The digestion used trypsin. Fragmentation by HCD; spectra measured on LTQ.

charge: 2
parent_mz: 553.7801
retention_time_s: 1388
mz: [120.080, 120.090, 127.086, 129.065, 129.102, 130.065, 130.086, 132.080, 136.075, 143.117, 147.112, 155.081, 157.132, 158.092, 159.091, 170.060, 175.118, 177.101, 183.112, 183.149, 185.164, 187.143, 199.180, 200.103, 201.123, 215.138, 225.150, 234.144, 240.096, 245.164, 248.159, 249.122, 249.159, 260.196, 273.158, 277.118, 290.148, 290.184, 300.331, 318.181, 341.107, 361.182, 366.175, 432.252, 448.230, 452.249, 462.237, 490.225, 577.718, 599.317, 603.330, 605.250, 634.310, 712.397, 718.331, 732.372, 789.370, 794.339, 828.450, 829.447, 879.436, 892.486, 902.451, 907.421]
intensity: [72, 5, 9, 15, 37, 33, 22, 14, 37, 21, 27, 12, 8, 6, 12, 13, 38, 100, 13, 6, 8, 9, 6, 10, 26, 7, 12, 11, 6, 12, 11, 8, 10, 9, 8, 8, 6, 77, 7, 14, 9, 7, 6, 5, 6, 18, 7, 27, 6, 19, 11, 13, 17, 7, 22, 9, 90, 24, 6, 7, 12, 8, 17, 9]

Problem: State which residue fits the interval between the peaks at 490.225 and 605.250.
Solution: Gap: 115.025 | Match: aspartate (D) | Residue mass: 115.027

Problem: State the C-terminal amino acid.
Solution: Arginine [R].

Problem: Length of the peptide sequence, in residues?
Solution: 9 amino acid residues.

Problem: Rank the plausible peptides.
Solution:
* (cam)-FLALDEADR (confidence 0.85)

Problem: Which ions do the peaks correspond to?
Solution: a1 = 177.10, y7 = 789.37, a2 = 290.18, immonium F = 120.08, y1 = 175.12, y4 = 490.23, y6 = 718.33, b5-H2O = 599.32, y8 = 902.45, b2 = 318.18, y5 = 605.25, y3 = 361.18, y2 = 290.15, y1-NH3 = 158.09